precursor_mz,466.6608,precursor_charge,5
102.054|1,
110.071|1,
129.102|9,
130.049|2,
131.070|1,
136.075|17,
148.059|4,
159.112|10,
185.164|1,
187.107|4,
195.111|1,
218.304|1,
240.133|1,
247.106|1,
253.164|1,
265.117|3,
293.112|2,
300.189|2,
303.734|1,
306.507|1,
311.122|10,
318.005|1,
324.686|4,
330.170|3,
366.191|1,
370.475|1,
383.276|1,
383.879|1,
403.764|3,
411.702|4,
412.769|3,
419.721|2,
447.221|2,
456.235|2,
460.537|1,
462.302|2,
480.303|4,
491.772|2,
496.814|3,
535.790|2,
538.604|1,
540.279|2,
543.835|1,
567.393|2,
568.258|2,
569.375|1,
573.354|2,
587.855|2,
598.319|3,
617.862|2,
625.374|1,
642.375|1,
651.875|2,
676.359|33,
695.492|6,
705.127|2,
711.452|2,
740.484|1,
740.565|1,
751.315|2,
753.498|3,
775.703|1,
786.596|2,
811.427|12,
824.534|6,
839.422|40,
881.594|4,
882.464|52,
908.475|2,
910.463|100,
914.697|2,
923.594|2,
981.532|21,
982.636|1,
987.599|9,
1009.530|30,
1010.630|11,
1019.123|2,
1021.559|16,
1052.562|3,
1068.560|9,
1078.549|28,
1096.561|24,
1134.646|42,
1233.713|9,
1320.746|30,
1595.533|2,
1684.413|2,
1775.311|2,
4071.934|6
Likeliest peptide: RRHPEYAVSVLLRLAKEYE
Confidence: confident, 99%
Formula: C105H169N31O29
Theoretical neutral mass: 2328.2702 Da
Bond coverage: 11 of 18
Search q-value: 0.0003
Measured neutral mass: 2328.268 Da
Assigned peaks:
immonium E 102.054
immonium H 110.071
y1-H2O 130.049
immonium Y 136.075
y1 148.059
internal VS-CO 159.112
internal VS 187.107
y2-H2O 293.112
internal SVL 300.189
y2 311.122
b5-NH3++ 330.170
b9+++ 366.191
internal LLR 383.276
b6-NH3++ 411.702
b7-NH3++ 447.221
y4 568.258
b10++ 598.319
y11-H2O++ 651.875
b5 676.359
a6 811.427
b6 839.422
a7 882.464
y7 908.475
b7 910.463
a8 981.532
b8 1009.530
y8 1021.559
a9 1068.560
b9-H2O 1078.549
b9 1096.561
y9 1134.646
y10 1233.713
y11 1320.746

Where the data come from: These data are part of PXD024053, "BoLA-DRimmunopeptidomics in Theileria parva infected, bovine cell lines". Taxonomy: Bos taurus. Digestion enzyme: none used.